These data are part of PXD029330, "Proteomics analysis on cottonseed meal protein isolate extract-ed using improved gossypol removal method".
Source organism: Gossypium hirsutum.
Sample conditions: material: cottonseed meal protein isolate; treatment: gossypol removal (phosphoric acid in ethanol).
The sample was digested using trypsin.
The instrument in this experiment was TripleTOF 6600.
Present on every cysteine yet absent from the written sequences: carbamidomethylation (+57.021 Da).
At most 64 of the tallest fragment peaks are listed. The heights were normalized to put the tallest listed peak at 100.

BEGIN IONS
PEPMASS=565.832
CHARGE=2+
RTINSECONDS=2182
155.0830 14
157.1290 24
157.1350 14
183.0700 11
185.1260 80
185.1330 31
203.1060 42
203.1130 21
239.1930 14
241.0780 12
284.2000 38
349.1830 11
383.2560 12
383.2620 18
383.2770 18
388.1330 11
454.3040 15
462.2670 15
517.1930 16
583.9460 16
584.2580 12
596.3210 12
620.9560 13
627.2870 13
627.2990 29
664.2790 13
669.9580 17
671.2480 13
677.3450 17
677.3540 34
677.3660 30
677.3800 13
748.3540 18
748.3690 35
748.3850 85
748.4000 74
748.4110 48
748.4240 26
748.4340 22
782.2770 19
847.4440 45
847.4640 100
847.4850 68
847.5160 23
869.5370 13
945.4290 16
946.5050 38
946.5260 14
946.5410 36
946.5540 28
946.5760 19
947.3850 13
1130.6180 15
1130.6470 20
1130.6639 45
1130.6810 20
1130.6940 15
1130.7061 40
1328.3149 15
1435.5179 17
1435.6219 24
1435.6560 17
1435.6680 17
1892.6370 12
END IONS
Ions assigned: y3 349.1830 | y4 462.2670 | y6 677.3540 | y7 748.4000 | y8 847.4640 | y9 946.5260 | b2 185.1260 | b3 284.2000 | b4 383.2620 | b5 454.3040 | a2 157.1350 | parent 1130.6470
First choice: ALVVASQLSSR (99%)
Elemental formula: C48H87N15O16
Observed mass: 1129.649 Da
Order not shown by the fragments: A1-L2, S6-Q7, S9-R11